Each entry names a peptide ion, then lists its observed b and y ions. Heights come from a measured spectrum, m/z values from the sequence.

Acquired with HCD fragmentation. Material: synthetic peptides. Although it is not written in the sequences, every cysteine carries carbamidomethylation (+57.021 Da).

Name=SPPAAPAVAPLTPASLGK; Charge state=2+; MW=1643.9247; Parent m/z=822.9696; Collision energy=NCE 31
No.,mass/charge,rel. int.,assignment
1,1460.847,230,y16
2,1363.794,60,y15
3,1292.757,110,y14
4,1221.720,999,y13
5,1124.667,50,y12
6,1053.630,90,y11
7,954.562,300,y10
8,883.525,579,y9
9,779.454,200,y17++
10,762.414,70,b9
11,691.377,40,b8
12,673.388,140,y7
13,611.364,60,y13++
14,572.340,450,y6
15,424.219,669,b5
16,404.250,50,y4
17,353.182,380,b4
18,317.218,50,y3
19,282.145,160,b3
20,204.134,50,y2
21,185.092,290,b2
END

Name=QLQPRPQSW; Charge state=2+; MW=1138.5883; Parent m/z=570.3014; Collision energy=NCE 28
No.,mass/charge,rel. int.,assignment
1,1011.537,30,y8
2,935.506,20,b8
3,898.453,350,y7
4,848.474,30,b7
5,770.394,999,y6
6,673.342,40,y5
7,623.362,30,b5
8,517.241,90,y4
9,468.257,50,b8++
10,449.730,20,y7++
11,385.701,90,y6++
12,370.208,180,b3
13,292.129,210,y2
14,242.150,240,b2
15,205.097,150,y1
END

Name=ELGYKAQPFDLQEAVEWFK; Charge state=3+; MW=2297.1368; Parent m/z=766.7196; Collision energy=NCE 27
No.,mass/charge,rel. int.,assignment
1,1508.742,90,y12
2,1411.689,30,y11
3,1390.700,10,b12
4,1264.621,300,y10
5,1262.642,110,b11
6,1149.557,500,b10
7,1085.054,10,y18++
8,1036.510,519,y8
9,1034.531,80,b9
10,1028.512,290,y17++
11,1000.002,20,y16++
12,918.470,40,y15++
13,909.949,30,b16++
14,908.451,999,y7
15,845.428,20,b15++
16,795.894,50,b14++
17,790.409,480,b7
18,779.409,659,y6
19,760.375,130,b13++
20,754.875,280,y12++
21,708.372,370,y5
22,695.854,60,b12++
23,662.351,80,b6
24,631.824,50,b11++
25,609.303,410,y4
26,575.282,160,b10++
27,518.759,50,y8++
28,480.261,340,y3
29,463.219,40,b4
30,454.729,20,y7++
31,444.235,40,b8++
32,300.155,60,b3
33,294.181,240,y2
34,243.134,160,b2
35,147.113,110,y1
END